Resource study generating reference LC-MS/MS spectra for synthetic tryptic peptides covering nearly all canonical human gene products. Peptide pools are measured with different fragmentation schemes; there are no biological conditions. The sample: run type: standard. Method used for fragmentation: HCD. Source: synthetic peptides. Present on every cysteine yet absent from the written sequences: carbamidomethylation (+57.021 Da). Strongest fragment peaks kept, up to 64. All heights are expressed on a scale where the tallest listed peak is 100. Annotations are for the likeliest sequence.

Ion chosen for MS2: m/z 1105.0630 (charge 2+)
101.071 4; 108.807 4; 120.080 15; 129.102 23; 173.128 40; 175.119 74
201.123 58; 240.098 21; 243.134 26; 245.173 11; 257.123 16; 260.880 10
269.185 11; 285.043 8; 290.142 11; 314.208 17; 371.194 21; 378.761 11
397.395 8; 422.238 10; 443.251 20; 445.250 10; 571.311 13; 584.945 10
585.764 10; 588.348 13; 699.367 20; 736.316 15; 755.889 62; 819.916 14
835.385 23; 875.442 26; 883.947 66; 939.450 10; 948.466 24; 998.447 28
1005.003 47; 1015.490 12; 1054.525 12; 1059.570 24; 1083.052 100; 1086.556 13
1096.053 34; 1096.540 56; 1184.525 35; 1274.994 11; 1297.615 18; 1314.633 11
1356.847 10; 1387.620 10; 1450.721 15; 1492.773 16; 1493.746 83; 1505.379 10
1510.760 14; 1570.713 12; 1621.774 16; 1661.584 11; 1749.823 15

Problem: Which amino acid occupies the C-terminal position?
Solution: R, arginine.

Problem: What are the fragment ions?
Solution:
1493.75: y11-NH3
175.12: y1
883.95: y13++
755.89: y11++
201.12: b2
1096.54: p-NH3++
1005.00: y15++
173.13: a2
1184.53: y8-NH3
1096.05: p-H2O++
998.45: y7-NH3
243.13: internal IE
875.44: y13-NH3++
948.47: y14++
835.39: y6-NH3
371.19: internal IEQ
699.37: b6
443.25: b4
1297.62: y9-NH3
314.21: b3
1492.77: y11-H2O
1621.77: y12-NH3
257.12: internal QQ
1749.82: y13-NH3
736.32: y5-NH3
120.08: imm F
1510.76: y11
819.92: y12++
571.31: b5
1054.53: y16++
1015.49: y7
290.14: y2
1314.63: y9
939.45: y14-H2O++
101.07: imm Q

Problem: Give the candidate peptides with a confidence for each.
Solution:
1. TVIEQQPVLWYVFCRDR (secure, 99%)

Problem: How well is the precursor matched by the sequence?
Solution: Referenced to the computed m/z of 1105.0648, the error is -1.6 ppm.

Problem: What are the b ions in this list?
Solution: b2, b3, b4, b5 and b6.

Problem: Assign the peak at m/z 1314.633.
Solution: m/z 1314.633, ion y9, the last 9 residues (LWYVFCRDR), charge 1+.

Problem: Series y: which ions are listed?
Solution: y1, y2, y7, y9, y11, y12, y13, y14, y15 and y16.